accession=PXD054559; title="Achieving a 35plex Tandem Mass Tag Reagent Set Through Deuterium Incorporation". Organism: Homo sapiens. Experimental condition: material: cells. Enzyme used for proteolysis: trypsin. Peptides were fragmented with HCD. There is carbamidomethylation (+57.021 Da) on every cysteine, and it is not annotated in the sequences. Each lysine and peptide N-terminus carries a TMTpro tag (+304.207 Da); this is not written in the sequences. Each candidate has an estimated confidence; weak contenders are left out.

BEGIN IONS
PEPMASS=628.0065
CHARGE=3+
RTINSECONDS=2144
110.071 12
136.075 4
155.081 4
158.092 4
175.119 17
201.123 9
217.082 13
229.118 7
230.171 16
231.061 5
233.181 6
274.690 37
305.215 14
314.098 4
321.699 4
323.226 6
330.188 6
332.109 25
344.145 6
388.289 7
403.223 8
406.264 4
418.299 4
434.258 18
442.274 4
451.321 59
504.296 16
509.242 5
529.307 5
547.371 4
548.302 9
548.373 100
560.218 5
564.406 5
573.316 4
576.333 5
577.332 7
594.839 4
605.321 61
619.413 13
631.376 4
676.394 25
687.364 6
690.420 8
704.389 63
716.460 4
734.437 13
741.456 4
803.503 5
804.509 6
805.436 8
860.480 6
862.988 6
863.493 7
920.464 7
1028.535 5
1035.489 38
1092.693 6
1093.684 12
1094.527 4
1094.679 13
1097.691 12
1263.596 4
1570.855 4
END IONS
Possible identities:
1. ENGVTDDLDAPK, near certain
Monoisotopic mass: 1880.9977 Da | Mass error: +0.0 ppm | Cleavages seen: 11 of 11 | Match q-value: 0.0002 | Observed mass: 1880.998 Da | Order not fixed by the main ion series: none
Assignments:
int(VT) 201.123
int(TD) 217.082
int(DL) 229.118
int(DD) 231.061
y2^2+ 274.690
whole tag 305.215
int(TDD-H2O) 314.098
int(TDD) 332.109
int(DDL) 344.145
a1 406.264
b1 434.258
y1 451.321
b2 548.302
y2 548.373
a3 577.332
b3 605.321
y3 619.413
a4 676.394
b4-NH3 687.364
b4 704.389
y4 734.437
b5 805.436
b6 920.464
b7 1035.489
b9 1263.596